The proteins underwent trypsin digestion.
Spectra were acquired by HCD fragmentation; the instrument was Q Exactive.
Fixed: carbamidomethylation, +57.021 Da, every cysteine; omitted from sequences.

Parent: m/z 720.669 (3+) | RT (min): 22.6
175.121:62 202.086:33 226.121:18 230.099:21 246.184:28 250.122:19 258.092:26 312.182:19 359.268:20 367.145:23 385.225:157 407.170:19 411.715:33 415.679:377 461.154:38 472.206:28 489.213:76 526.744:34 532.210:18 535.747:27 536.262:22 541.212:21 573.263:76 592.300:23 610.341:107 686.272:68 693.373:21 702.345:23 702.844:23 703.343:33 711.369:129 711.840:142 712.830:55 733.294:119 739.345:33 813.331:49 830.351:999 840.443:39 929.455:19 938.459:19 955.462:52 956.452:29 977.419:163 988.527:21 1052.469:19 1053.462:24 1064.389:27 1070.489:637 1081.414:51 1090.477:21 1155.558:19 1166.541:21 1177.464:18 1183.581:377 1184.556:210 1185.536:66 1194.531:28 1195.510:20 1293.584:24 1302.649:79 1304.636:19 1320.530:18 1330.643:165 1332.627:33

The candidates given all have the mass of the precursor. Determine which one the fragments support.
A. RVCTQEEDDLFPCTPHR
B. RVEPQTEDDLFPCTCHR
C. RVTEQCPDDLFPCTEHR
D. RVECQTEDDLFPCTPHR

The peptide is RVEPQTEDDLFPCTCHR (B). Matched b and y ions stand at 2 for A, 16 for B, 2 for C and 3 for D.

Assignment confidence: firm
Annotation: y1+ 175.121 | int. PQ 226.121 | int. PC-CO 230.099 | int. PC 258.092 | y2+ 312.182 | b3+ 385.225 | y6-NH3++ 407.170 | b7-H2O++ 411.715 | y6++ 415.679 | int. TEDD 461.154 | y3+ 472.206 | y7++ 489.213 | b9-H2O++ 526.744 | b9++ 535.747 | y4+ 573.263 | b5+ 610.341 | int. PQTEDD 686.272 | b6-H2O+ 693.373 | y5+ 733.294 | y6-NH3+ 813.331 | y6+ 830.351 | b7+ 840.443 | b8+ 955.462 | y7+ 977.419 | b9-H2O+ 1052.469 | b9-NH3+ 1053.462 | b9+ 1070.489 | b10-NH3+ 1166.541 | b10+ 1183.581 | a11+ 1302.649 | b11+ 1330.643